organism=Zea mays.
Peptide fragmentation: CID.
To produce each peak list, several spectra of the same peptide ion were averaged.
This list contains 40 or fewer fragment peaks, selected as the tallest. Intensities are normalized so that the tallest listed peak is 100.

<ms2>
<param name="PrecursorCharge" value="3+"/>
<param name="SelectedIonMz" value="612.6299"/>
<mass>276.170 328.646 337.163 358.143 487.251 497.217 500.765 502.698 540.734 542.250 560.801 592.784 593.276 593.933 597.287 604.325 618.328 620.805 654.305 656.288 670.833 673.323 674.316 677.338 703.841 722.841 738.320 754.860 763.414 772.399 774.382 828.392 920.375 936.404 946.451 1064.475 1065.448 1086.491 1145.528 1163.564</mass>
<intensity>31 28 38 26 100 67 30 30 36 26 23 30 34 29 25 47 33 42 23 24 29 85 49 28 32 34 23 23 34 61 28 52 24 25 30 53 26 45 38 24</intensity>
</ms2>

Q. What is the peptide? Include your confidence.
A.
  YFWVGPGEQVWPDQK	high, 99%

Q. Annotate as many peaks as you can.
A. y(5)-NH3(2+) (328.646) | y(5)(2+) (337.163) | y(4) (487.251) | b(3) (497.217) | y(11)(2+) (620.805) | y(5)-NH3 (656.288) | y(5) (673.323) | y(5) isotope (674.316) | y(13)-NH3(2+) (754.860) | y(6) (772.399) | y(14)-NH3(2+) (828.392) | b(8) (936.404) | b(9) (1064.475) | y(9) (1086.491) | b(10)-H2O (1145.528) | b(10) (1163.564)

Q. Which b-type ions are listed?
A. b3, b8, b9 and b10.